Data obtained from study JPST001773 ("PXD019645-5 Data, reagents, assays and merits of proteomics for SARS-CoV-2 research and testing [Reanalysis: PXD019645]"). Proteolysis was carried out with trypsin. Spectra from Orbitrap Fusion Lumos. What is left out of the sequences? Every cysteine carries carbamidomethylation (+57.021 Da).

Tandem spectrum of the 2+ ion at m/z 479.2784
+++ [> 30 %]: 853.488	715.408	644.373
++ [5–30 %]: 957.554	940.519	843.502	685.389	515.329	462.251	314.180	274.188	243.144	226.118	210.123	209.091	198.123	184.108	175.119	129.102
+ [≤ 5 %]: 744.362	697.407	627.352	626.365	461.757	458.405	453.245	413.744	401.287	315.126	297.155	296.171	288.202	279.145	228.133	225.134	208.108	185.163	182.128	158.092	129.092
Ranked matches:
1. NKAENLLR: high, 99%
Modified residues: none
Theoretical neutral mass: 956.5403 Da
Precursor error: +2.0 ppm
Bond coverage: 7 of 7
Order not fixed by the main ion series: none
Peak annotations:
- y6, 715.408
- y5, 644.373
- y7, 843.502
- y1, 175.119
- y4, 515.329
- b2-NH3, 226.118
- b2, 243.144
- b3, 314.180
- b3-NH3, 297.155
- y7-NH3++, 413.744
- b3-H2O, 296.171
- y2, 288.202
- b2-H2O, 225.134
- int NL, 228.133
- y5-NH3, 627.352
- y1-NH3, 158.092
- y5-H2O, 626.365
- y3, 401.287